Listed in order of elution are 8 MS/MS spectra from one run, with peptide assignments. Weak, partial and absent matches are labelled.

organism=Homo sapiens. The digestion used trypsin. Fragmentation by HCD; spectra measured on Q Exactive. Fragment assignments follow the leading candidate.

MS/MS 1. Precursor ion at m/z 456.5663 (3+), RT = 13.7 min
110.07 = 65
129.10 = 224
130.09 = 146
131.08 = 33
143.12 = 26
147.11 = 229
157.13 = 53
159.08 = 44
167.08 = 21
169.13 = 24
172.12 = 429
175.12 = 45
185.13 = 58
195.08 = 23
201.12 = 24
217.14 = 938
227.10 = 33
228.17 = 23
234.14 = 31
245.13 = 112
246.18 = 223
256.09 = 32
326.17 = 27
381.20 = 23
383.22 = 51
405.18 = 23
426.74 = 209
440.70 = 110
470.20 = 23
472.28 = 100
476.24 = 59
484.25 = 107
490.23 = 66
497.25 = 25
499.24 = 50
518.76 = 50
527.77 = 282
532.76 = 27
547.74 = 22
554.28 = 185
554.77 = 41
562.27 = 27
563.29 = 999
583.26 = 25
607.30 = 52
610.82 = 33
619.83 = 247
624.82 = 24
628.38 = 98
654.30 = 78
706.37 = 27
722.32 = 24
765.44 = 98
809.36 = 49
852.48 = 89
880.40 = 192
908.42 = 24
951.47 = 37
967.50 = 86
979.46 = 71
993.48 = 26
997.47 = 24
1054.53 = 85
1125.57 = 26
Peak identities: none
First choice: unknown

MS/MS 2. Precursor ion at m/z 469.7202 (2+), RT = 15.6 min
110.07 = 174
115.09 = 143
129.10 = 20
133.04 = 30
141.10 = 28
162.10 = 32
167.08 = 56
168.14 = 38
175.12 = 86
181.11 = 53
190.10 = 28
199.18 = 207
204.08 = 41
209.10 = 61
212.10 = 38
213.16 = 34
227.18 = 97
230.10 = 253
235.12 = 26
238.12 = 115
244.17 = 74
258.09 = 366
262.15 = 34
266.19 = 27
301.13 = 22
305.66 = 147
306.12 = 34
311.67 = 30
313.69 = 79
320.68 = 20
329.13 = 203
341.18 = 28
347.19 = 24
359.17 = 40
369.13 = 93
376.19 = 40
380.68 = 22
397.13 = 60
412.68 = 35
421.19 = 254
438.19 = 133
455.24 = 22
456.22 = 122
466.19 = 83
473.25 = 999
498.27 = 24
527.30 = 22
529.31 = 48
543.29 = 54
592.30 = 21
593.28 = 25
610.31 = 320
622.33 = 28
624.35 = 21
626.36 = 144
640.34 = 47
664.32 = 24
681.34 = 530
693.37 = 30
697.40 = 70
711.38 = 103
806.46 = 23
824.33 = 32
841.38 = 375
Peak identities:
175.12  y1
262.15  y2
376.19  y3
473.25  y4
610.31  y5
305.66  y5 2+
681.34  y6
341.18  y6 2+
841.38  y7
421.19  y7 2+
258.09  b2
329.13  b3
466.19  b4
359.17  y3-NH3
455.24  y4-H2O
456.22  y4-NH3
592.30  y5-H2O
593.28  y5-NH3
664.32  y6-NH3
412.68  y7-NH3 2+
230.10  a2
301.13  a3
438.19  a4
181.11  internal AH-CO
209.10  internal AH
212.10  internal PN
235.12  internal HP
369.13  internal C(cam)AH
110.07  immonium H
133.04  immonium C(cam)
First choice: PC(cam)AHPNSR
Match confidence: 99%
Competing matches: none in contention
Modified residues: carbamidomethylation on C2; Calculated mass: 937.4188 Da; Bond coverage: 7 of 7; Specificity: one end was not made by the enzyme

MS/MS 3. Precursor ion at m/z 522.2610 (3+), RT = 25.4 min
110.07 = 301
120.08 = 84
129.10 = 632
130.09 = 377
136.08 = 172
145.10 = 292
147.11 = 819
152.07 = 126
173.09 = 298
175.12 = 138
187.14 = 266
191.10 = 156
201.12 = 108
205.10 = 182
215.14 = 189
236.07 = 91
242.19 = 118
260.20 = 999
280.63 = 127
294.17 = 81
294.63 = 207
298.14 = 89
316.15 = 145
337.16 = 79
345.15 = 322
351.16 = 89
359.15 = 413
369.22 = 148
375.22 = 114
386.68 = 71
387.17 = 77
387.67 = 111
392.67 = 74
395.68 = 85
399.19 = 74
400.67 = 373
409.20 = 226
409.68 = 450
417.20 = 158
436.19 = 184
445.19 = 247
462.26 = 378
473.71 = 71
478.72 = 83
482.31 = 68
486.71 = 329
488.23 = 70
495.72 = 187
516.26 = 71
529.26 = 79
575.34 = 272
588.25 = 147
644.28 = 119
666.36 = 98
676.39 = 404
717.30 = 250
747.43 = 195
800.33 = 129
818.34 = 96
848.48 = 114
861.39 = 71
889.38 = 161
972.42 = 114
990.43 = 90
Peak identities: none
First choice: unassigned

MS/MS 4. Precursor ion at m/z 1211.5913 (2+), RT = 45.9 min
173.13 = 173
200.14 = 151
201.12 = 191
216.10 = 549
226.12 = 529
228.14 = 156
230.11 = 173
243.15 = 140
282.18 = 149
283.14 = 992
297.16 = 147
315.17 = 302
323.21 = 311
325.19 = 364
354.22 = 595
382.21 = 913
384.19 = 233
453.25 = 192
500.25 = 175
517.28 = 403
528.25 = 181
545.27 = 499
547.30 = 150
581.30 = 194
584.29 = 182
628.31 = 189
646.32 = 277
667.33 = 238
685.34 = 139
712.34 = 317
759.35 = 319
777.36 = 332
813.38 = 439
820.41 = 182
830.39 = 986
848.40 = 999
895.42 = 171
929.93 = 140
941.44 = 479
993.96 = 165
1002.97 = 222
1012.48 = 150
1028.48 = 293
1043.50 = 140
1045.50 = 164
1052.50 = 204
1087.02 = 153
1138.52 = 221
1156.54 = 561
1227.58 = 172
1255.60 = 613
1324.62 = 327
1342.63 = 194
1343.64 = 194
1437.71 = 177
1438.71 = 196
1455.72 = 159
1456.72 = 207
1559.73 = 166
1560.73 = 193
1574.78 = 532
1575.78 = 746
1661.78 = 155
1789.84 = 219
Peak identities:
1574.78  y14
283.14  b3
382.21  b4
545.27  b5
646.32  b6
777.36  b7
848.40  b8
1559.73  b14
1012.48  y18-NH3 2+
528.25  b5-NH3
628.31  b6-H2O
759.35  b7-H2O
830.39  b8-H2O
993.96  b18-NH3 2+
1043.50  b19-NH3 2+
354.22  a4
517.28  a5
820.41  a8
297.16  internal SQV-H2O
315.17  internal SQV
323.21  internal PPK
325.19  internal PQV
581.30  internal PPKEE
712.34  internal PPKEEM
1560.73  b14 13C
1575.78  y14 13C
First choice: GPQVYTMAPPKEEMTQSQVSIT
Match confidence: 90%
Competing matches: none in contention
Modified residues: none; Calculated mass: 2421.1556 Da; Bond coverage: 7 of 21; Specificity: one end was not made by the enzyme

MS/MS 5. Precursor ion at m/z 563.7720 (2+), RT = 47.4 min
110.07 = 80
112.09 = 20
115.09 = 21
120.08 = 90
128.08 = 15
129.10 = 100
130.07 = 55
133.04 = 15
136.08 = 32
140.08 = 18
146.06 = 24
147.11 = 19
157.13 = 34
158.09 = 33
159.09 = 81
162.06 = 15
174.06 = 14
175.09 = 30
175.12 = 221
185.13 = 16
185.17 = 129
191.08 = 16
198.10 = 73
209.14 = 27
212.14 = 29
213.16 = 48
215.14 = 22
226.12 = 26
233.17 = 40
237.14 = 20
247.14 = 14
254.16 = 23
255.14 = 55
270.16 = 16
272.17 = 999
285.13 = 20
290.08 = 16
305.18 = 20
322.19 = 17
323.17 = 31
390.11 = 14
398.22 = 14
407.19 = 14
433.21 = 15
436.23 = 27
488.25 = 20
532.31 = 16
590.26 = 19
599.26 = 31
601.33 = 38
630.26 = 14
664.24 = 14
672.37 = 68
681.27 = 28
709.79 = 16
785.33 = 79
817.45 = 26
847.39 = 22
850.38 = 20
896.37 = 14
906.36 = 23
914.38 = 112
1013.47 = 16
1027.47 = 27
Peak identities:
175.12  y1
436.23  y3
599.26  y4
914.38  y6
1027.47  y7
213.16  b2
158.09  y1-NH3
896.37  y6-H2O
185.17  a2
112.09  immonium R-NH3
120.08  immonium F
159.09  immonium W
First choice: VLEWM(diox)FNR
Match confidence: 90%
Competing matches: none in contention
Modified residues: dioxidation on M5; Calculated mass: 1125.5277 Da; Bond coverage: 5 of 7

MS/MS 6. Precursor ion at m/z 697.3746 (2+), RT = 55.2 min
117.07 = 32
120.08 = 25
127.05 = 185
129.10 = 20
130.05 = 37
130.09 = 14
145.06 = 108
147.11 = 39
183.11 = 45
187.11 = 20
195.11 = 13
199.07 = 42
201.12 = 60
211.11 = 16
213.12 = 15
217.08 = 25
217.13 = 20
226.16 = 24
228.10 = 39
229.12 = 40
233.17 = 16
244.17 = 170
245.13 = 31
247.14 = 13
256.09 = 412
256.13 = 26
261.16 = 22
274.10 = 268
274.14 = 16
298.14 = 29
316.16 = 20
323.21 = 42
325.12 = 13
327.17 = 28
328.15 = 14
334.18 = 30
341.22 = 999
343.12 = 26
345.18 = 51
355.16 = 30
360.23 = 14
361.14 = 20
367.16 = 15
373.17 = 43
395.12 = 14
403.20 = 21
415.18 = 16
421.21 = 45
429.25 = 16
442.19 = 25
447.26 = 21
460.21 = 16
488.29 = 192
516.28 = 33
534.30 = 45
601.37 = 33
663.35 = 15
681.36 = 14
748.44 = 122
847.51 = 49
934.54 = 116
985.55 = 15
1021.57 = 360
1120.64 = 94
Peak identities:
147.11  y1
244.17  y2
341.22  y3
488.29  y4
601.37  y5
748.44  y6
847.51  y7
934.54  y8
1021.57  y9
1120.64  y10
145.06  b2
274.10  b3
373.17  b4
460.21  b5
129.10  y1-H2O
130.09  y1-NH3
226.16  y2-H2O
323.21  y3-H2O
127.05  b2-H2O
256.09  b3-H2O
355.16  b4-H2O
442.19  b5-H2O
117.07  a2
345.18  a4
187.11  internal VS
195.11  internal PP
199.07  internal SE-H2O
201.12  internal EV-CO
211.11  internal EV-H2O
217.08  internal SE
217.13  internal FP-CO
229.12  internal EV
233.17  internal FI-CO
245.13  internal FP
247.14  internal VF
256.13  internal VSS-H2O
261.16  internal FI
274.14  internal VSS
334.18  internal SVF
360.23  internal VFI
421.21  internal SSVF
447.26  internal SVFI
120.08  immonium F
First choice: GSEVSSVFIFPPK
Match confidence: 99%
Competing matches: none in contention
Modified residues: none; Calculated mass: 1392.7289 Da; Bond coverage: 11 of 12; Specificity: one end was not made by the enzyme

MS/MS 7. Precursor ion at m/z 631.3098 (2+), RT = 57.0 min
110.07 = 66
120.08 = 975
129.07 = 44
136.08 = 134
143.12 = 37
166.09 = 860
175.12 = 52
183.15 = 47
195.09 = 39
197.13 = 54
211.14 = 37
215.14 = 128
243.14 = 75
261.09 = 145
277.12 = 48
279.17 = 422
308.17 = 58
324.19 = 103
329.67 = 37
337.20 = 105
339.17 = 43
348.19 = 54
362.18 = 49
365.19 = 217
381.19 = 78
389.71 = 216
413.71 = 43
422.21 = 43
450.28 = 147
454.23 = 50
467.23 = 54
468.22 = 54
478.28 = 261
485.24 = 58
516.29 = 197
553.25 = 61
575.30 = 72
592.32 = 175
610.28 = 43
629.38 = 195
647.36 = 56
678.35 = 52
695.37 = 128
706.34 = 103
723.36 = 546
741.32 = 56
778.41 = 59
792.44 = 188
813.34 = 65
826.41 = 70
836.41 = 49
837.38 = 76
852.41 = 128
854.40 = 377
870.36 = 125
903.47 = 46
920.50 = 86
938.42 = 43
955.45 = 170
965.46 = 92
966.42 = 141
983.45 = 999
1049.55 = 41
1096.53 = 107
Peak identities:
166.09  y1
279.17  y2
365.19  b4
478.28  b5
592.32  b6
723.36  b7
362.18  b7 2+
854.40  b8
983.45  b9
1096.53  b10
575.30  b6-NH3
706.34  b7-NH3
837.38  b8-NH3
966.42  b9-NH3
143.12  a2
337.20  a4
450.28  a5
695.37  a7
826.41  a8
955.45  a9
195.09  internal GH
215.14  internal EL-CO
243.14  internal EL
261.09  internal ME
308.17  internal LGH
422.21  internal GHIN
110.07  immonium H
120.08  immonium F
First choice: GLGHINMMELF
Match confidence: 99%
Competing matches: none in contention
Modified residues: none; Calculated mass: 1260.5995 Da; Bond coverage: 7 of 10; Specificity: one end was not made by the enzyme

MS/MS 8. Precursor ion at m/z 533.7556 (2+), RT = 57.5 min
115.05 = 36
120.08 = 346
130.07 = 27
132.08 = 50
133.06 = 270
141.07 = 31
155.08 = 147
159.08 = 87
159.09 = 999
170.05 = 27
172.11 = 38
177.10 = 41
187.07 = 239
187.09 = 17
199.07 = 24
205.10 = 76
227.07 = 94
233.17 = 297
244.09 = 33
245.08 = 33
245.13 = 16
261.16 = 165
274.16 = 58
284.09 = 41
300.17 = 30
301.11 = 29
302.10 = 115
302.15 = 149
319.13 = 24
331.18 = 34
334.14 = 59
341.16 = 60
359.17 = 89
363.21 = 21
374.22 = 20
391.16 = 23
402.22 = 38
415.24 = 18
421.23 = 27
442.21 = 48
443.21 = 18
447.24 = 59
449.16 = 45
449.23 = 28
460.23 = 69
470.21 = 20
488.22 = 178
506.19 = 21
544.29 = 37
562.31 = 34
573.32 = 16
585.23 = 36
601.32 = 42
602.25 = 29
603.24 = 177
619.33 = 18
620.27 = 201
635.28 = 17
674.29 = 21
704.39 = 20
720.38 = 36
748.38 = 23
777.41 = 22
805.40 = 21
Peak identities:
133.06  y1
319.13  y3
620.27  y6
261.16  b2
447.24  b3
544.29  b4
601.32  b5
805.40  b7
115.05  y1-H2O
244.09  y2-H2O
245.08  y2-NH3
301.11  y3-H2O
302.10  y3-NH3
506.19  y5-NH3
603.24  y6-NH3
233.17  a2
573.32  a5
777.41  a7
155.08  internal PG
159.08  internal GE-CO
177.10  internal GF-CO
187.07  internal GE
205.10  internal GF
300.17  internal LW
302.15  internal PGF
334.14  internal FGE
341.16  internal WPG
359.17  internal PGFG
391.16  internal GFGE
488.22  internal PGFGE
120.08  immonium F
159.09  immonium W
First choice: FLWPGFGEN
Match confidence: 99%
Competing matches: none in contention
Modified residues: none; Calculated mass: 1065.4920 Da; Bond coverage: 7 of 8; Specificity: one end was not made by the enzyme